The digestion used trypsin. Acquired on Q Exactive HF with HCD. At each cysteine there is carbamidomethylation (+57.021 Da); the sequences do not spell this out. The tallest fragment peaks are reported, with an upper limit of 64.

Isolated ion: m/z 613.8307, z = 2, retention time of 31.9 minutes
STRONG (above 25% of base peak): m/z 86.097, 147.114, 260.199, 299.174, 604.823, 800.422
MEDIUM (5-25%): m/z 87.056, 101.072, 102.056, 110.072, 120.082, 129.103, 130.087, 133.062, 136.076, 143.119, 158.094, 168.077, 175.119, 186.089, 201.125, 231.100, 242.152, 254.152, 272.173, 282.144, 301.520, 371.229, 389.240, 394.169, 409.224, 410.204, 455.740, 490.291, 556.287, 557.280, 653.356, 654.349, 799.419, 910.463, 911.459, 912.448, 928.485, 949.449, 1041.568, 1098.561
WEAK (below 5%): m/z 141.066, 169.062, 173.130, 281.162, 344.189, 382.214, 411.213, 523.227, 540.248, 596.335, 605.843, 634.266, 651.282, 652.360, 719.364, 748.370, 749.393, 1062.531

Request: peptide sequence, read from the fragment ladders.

Charge 2+ and m/z 613.8307 put the neutral mass of the precursor at 1225.647 Da.

y-ion ladder, read starting at the C-terminus, from H2O plus a proton (19.018):
y1 147.114: +128.096 = K
y2 260.199: +113.085 = L/I
y3 389.240: +129.041 = tentatively E
y4 490.291: +101.051 = T
y5 653.356: +163.065 = Y
y6 800.422: +147.066 = F
y7 928.485: +128.063 = Q
y8 1041.568: +113.083 = L/I
Gap from the last y ion to MH+: 185.09 = a gap that may be A + N, or G + Q (this step gives no order)

In the b series, reading runs from the N-terminus and begins at a proton (1.007):
b2 186.089: +185.082 = a gap that may be A + N, or G + Q (this step gives no order)
b3 299.174: +113.085 = L/I

From these steps alone: (185.082 Da)LQFYT(129.041 Da)LK. Mass does not tell L from I, so L stands for either.

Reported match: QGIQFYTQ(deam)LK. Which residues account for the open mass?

Gap 185.082 -> QG (185.080)
Gap 129.041 -> Q(deam) (129.043)
Peptide mass: 1225.634 Da (calculated).

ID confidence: secure, 99%
Peak assignments:
* 86.097 = imm L/I
* 101.072 = a1
* 120.082 = imm F
* 129.103 = y1-H2O
* 130.087 = y1-NH3
* 136.076 = imm Y
* 147.114 = y1
* 158.094 = a2
* 168.077 = b2-H2O
* 169.062 = b2-NH3
* 186.089 = b2
* 231.100 = internal TQ(deam)
* 242.152 = internal IQ
* 260.199 = y2
* 281.162 = b3-H2O
* 282.144 = b3-NH3
* 299.174 = b3
* 371.229 = y3-H2O
* 389.240 = y3
* 409.224 = b4-H2O
* 410.204 = b4-NH3
* 455.740 = y7-H2O^2+
* 490.291 = y4
* 540.248 = internal QFYT
* 556.287 = b5-H2O
* 557.280 = b5-NH3
* 604.823 = parent-H2O^2+
* 653.356 = y5
* 719.364 = b6-H2O
* 800.422 = y6
* 911.459 = y7-NH3
* 928.485 = y7
* 949.449 = b8-H2O
* 1041.568 = y8
* 1062.531 = b9-H2O